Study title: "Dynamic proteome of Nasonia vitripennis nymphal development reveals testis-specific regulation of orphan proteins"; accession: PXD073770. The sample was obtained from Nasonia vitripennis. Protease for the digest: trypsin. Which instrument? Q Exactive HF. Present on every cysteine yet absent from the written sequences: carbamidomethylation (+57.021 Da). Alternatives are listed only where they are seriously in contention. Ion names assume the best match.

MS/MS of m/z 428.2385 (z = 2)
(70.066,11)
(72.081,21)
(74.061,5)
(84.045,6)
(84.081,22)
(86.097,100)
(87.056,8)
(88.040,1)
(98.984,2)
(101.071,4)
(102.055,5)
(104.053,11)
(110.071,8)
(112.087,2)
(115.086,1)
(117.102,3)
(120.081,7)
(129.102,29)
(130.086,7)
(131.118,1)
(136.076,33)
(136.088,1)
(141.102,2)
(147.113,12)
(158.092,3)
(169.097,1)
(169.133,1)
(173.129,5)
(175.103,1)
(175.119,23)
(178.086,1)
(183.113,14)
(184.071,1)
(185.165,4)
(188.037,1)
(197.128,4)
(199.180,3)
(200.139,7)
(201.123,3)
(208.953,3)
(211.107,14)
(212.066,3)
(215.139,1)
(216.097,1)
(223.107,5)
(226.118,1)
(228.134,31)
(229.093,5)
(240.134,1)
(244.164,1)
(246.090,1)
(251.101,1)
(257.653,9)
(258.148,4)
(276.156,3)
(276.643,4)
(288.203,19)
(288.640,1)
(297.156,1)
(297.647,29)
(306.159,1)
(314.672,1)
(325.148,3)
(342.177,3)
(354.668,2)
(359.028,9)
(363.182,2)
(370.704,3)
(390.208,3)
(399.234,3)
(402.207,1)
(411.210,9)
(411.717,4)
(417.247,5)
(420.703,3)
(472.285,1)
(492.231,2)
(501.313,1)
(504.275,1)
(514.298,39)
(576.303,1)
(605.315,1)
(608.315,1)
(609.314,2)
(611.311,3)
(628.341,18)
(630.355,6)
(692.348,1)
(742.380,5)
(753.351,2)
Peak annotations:
y1 +R	175.119
y2 +I	288.203
y3 +E	417.247
y4 +P	514.298
y4^2	257.653
y5 +N	628.341
y5^2	314.672
y6 +N	742.380
b2 +LN	228.134
b3 +N	342.177
y1-17	158.092
y3-18	399.234
y5-17	611.311
y5-17^2	306.159
y6-17^2	363.182
b2-17	211.107
b3-17	325.148
a2	200.139
NN internal	229.093
imm. P	70.066
imm. E-18	84.045
imm. L/I	86.097
imm. N	87.056
imm. E	102.055
imm. R-17	112.087
Rank 1: LNNPEIR, 0.99
PTMs: none
Calculated mass: 854.4610 Da
Mass error: +1.7 ppm
Share of listed intensity explained: 50%
Cleavages seen: 6 of 6
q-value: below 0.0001
Protein match: Luciferin 4-monooxygenase (100121299, A0A7M7TDI1)
Organism: Nasonia vitripennis
Precursor neutral mass: 854.462 Da
Order not fixed by the main ion series: none